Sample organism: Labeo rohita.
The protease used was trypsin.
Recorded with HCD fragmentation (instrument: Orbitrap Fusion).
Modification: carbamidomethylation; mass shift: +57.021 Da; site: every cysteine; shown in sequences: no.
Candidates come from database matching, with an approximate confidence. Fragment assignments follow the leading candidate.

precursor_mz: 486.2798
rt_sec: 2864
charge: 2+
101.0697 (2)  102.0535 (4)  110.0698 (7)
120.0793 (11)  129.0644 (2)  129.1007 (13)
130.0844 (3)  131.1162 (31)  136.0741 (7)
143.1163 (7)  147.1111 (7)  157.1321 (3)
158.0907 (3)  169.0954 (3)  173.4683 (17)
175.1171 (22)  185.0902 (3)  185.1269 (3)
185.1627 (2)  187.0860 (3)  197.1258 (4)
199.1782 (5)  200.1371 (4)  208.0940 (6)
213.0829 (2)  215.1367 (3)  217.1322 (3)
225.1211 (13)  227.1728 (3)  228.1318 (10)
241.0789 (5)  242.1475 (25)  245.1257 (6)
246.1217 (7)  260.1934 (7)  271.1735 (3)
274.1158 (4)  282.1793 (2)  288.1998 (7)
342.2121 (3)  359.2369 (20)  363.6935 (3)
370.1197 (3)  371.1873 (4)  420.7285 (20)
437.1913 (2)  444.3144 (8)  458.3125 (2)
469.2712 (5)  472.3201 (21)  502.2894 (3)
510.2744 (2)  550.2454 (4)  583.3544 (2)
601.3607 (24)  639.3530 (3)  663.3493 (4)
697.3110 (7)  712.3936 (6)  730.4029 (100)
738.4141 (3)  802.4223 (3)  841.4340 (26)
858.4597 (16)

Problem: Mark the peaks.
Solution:
mz,ion
730.40,y6
841.43,y7-NH3
242.15,b2
601.36,y5
175.12,y1
472.32,y4
359.24,y3
420.73,y7-H2O++
858.46,y7
225.12,b2-NH3
288.20,y2
712.39,y6-H2O
102.05,E immonium
371.19,b3
158.09,y1-NH3
271.17,y2-NH3
185.13,int. IA
342.21,y3-NH3
157.13,int. IA-CO
583.35,y5-H2O
101.07,Q immonium

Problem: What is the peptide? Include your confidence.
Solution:
* LQEEIALR - 99%

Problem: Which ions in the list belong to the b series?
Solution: b2 and b3.

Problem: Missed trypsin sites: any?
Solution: None.